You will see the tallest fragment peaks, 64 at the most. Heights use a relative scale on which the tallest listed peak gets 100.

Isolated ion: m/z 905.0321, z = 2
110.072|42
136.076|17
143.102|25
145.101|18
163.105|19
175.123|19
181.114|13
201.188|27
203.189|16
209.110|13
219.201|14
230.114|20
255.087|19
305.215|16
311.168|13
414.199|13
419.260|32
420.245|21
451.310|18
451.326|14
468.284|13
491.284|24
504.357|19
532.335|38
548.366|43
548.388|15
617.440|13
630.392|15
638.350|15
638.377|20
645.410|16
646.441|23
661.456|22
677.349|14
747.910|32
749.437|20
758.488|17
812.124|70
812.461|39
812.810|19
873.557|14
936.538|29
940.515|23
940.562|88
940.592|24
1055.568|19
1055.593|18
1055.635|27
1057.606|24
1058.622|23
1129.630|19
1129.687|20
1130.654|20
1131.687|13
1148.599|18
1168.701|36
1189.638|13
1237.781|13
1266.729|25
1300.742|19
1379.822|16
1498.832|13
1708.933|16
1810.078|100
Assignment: [+304.2054]-WFLANPDLPK[+304.2054], probability 90%
Modifications: an iTRAQ 8-plex tag on the N-terminus and an iTRAQ 8-plex tag on K10
Calculated mass: 1808.0446 Da
Precursor error: +2.8 ppm
Precursor neutral mass: 1808.050 Da
Peak labels: {"y1 +K[+304.2054]": 451.326, "y2 +P": 548.366, "y3 +L": 661.456, "y7": 1058.622, "b1 +[+304.2054]-W": 491.284, "b2 +F": 638.350, "b5 +LAN": 936.538, "b7 +PD": 1148.599, "y9-H2O": 1300.742, "whole tag": 305.215}

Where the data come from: Sampled organism(s): Arachis hypogaea. Sample conditions: run type: fraction series; material: shell; extract: high-pH reversed-phase peptide fraction; itraq channels: mixed treatment conditions. The digesting enzyme was trypsin. The mass spectrometer was TripleTOF 5600.